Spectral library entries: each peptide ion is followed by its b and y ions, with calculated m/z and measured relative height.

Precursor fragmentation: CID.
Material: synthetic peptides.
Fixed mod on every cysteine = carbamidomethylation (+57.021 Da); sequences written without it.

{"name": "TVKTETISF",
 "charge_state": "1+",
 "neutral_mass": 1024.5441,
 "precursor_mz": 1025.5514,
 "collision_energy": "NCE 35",
 "peakList": [[329.218,1,"b3"],[366.202,1,"y3"],[430.266,5,"b4"],[467.250,2,"y4"],[559.309,11,"b5"],[596.293,1,"y5"],[660.356,25,"b6"],[697.340,4,"y6"],[773.440,96,"b7"],[825.435,30,"y7"],[860.472,100,"b8"],[924.504,1,"y8"]]}

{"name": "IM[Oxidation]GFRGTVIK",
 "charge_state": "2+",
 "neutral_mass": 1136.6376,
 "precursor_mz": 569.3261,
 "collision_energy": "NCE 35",
 "peakList": [[260.197,17,"y2"],[261.127,5,"b2"],[311.163,1,"b5 2+"],[318.148,1,"b3"],[337.221,1,"y6 2+"],[359.265,4,"y3"],[390.197,3,"b7 2+"],[410.756,1,"y7 2+"],[439.266,20,"y8 2+"],[439.731,20,"b8 2+"],[460.313,2,"y4"],[465.217,1,"b4"],[496.273,7,"b9 2+"],[512.784,34,"y9 2+"],[517.334,7,"y5"],[621.318,4,"b5"],[673.436,4,"y6"],[678.339,1,"b6"],[779.387,10,"b7"],[820.504,3,"y7"],[877.525,35,"y8"],[878.455,89,"b8"],[991.539,100,"b9"],[1024.561,2,"y9"]]}

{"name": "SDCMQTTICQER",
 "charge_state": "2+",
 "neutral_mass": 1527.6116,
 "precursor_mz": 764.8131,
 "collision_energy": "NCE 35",
 "peakList": [[304.162,5,"y2"],[363.097,12,"b3"],[432.220,11,"y3"],[454.219,1,"y7 2+"],[494.137,8,"b4"],[518.248,1,"y8 2+"],[583.768,1,"y9 2+"],[592.251,100,"y4"],[622.196,18,"b5"],[663.784,27,"y10 2+"],[705.335,40,"y5"],[721.297,1,"y11 2+"],[723.244,16,"b6"],[806.383,48,"y6"],[824.291,7,"b7"],[907.430,53,"y7"],[937.375,20,"b8"],[1035.489,24,"y8"],[1097.406,4,"b9"],[1166.529,10,"y9"],[1225.465,4,"b10"],[1326.560,1,"y10"],[1354.507,6,"b11"]]}

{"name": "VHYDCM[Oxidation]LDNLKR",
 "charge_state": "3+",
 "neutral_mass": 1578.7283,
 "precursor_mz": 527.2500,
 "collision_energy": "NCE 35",
 "peakList": [[175.119,2,"y1"],[200.603,1,"b3 2+"],[208.653,1,"y3 2+"],[237.135,19,"b2"],[258.116,1,"b4 2+"],[265.674,3,"y4 2+"],[303.214,2,"y2"],[323.188,1,"y5 2+"],[338.131,1,"b5 2+"],[379.730,2,"y6 2+"],[400.198,4,"b3"],[416.298,2,"y3"],[453.247,1,"y7 2+"],[468.191,1,"b7 2+"],[515.225,18,"b4"],[530.341,1,"y4"],[533.263,5,"y8 2+"],[582.726,1,"b9 2+"],[590.776,4,"y9 2+"],[645.368,6,"y5"],[672.308,100,"y10 2+"],[675.255,3,"b5"],[740.837,8,"y11 2+"],[758.452,3,"y6"],[822.291,2,"b6"],[905.487,1,"y7"],[935.375,1,"b7"],[1050.402,1,"b8"],[1065.518,1,"y8"],[1164.445,1,"b9"],[1180.545,1,"y9"],[1277.529,1,"b10"],[1343.608,1,"y10"]]}

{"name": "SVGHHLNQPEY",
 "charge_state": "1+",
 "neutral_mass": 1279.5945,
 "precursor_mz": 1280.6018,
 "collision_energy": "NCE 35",
 "peakList": [[381.188,1,"b4"],[408.177,1,"y3"],[518.247,8,"b5"],[536.235,1,"y4"],[631.331,17,"b6"],[650.278,1,"y5"],[745.374,17,"b7"],[763.362,2,"y6"],[873.433,100,"b8"],[900.421,29,"y7"],[970.485,3,"b9"],[1037.480,7,"y8"],[1094.501,16,"y9"],[1099.528,26,"b10"],[1193.570,1,"y10"]]}

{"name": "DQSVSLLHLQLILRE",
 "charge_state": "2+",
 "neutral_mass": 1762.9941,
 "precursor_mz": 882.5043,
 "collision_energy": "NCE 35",
 "peakList": [[304.162,5,"y2"],[331.125,2,"b3"],[417.246,10,"y3"],[430.193,1,"b4"],[497.272,1,"b9 2+"],[511.311,4,"y8 2+"],[517.225,1,"b5"],[530.330,14,"y4"],[561.301,1,"b10 2+"],[617.843,1,"b11 2+"],[624.395,2,"y10 2+"],[630.309,3,"b6"],[643.414,18,"y5"],[667.911,12,"y11 2+"],[674.385,1,"b12 2+"],[717.446,9,"y12 2+"],[730.927,1,"b13 2+"],[743.393,5,"b7"],[760.962,22,"y13 2+"],[771.472,35,"y6"],[808.978,49,"b14 2+"],[824.991,39,"y14 2+"],[884.556,3,"y7"],[993.536,19,"b9"],[1021.615,100,"y8"],[1121.595,14,"b10"],[1134.699,52,"y9"],[1234.679,13,"b11"],[1247.783,15,"y10"],[1334.815,39,"y11"],[1347.763,13,"b12"],[1433.884,5,"y12"],[1460.847,7,"b13"],[1520.916,4,"y13"]]}

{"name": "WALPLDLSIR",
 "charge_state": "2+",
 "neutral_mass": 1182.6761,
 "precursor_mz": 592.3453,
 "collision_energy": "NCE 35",
 "peakList": [[175.119,1,"y1"],[258.124,35,"b2"],[288.203,1,"y2"],[358.719,1,"y6 2+"],[371.208,31,"b3"],[375.235,4,"y3"],[407.245,5,"y7 2+"],[463.787,26,"y8 2+"],[468.261,1,"b4"],[488.319,4,"y4"],[499.306,1,"y9 2+"],[581.345,1,"b5"],[603.346,2,"y5"],[696.372,2,"b6"],[716.430,2,"y6"],[809.456,1,"b7"],[813.483,100,"y7"],[896.488,1,"b8"],[926.567,22,"y8"],[997.604,2,"y9"],[1009.572,1,"b9"]]}

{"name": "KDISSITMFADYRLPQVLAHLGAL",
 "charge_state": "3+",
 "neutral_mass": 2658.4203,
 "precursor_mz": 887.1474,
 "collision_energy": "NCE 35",
 "peakList": [[255.655,1,"y5 2+"],[260.160,1,"y3"],[266.142,1,"b5 2+"],[357.213,5,"b3"],[373.208,2,"b7 2+"],[373.245,2,"y4"],[397.250,1,"y8 2+"],[444.245,2,"b4"],[461.279,2,"y9 2+"],[509.806,2,"y10 2+"],[510.303,7,"y5"],[512.263,5,"b9 2+"],[531.277,5,"b5"],[566.348,2,"y11 2+"],[581.341,7,"y6"],[605.295,1,"b11 2+"],[644.361,6,"b6"],[644.398,6,"y12 2+"],[694.425,5,"y7"],[725.930,54,"y13 2+"],[745.409,8,"b7"],[764.877,47,"b13 2+"],[783.444,11,"y14 2+"],[793.493,7,"y8"],[818.962,13,"y15 2+"],[821.419,100,"b14 2+"],[876.450,5,"b8"],[892.496,1,"y16 2+"],[921.552,1,"y9"],[933.975,6,"b16 2+"],[958.017,13,"y17 2+"],[983.509,5,"b17 2+"],[1008.540,25,"y18 2+"],[1018.604,8,"y10"],[1023.518,6,"b9"],[1040.051,9,"b18 2+"],[1065.082,1,"y19 2+"],[1075.569,20,"b19 2+"],[1094.555,4,"b10"],[1108.598,12,"y20 2+"],[1131.688,5,"y11"],[1144.099,9,"b20 2+"],[1152.115,17,"y21 2+"],[1200.641,12,"b21 2+"],[1208.656,21,"y22 2+"],[1209.582,25,"b11"],[1264.670,3,"b23 2+"],[1266.170,36,"y23 2+"],[1287.790,6,"y12"],[1450.853,3,"y13"],[1528.746,4,"b13"],[1565.880,1,"y14"],[1641.830,1,"b14"]]}